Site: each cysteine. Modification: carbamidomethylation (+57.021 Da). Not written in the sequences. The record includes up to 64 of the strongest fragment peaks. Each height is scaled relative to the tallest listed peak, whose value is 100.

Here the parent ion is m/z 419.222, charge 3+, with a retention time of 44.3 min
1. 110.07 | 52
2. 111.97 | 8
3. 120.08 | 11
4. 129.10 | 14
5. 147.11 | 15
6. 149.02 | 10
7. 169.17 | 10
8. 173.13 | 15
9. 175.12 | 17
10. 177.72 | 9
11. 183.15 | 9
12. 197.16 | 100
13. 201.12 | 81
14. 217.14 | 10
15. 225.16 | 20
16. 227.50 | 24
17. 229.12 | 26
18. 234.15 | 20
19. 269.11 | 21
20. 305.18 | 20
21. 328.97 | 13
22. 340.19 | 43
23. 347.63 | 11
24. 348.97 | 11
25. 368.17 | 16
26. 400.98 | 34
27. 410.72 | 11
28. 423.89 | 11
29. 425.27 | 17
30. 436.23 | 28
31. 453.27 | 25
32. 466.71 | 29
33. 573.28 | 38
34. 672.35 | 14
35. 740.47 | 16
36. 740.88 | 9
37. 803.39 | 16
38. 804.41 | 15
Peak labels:
- 147.11: y1
- 234.15: y2
- 305.18: y3
- 436.23: y4
- 573.28: y5
- 672.35: y6
- 803.39: y7
- 225.16: b2
- 340.19: b3
- 453.27: b4
- 410.72: b7(2+)
- 129.10: y1-H2O
- 197.16: a2
- 201.12: DL-CO internal
- 229.12: DL internal
- 269.11: HM internal
- 110.07: Imm-H
ID: (+26)-VVDLMVHMASK - highly likely, 90%
Modifications: an acetaldehyde adduct on the N-terminus
Calculated monoisotopic mass: 1254.6465 Da
Explained intensity: 64%
Backbone bonds with an ion: 9 of 10
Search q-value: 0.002
Protein's organism: Bos taurus
Precursor neutral mass: 1254.644 Da

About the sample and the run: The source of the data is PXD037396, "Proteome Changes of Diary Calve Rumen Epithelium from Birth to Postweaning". The sample was prepared from Bos taurus. Sample details: strain: Holstein; material: rumen epithelium. Proteins were proteolysed with trypsin. The instrument in this experiment was Q Exactive HF; ions were fragmented by HCD.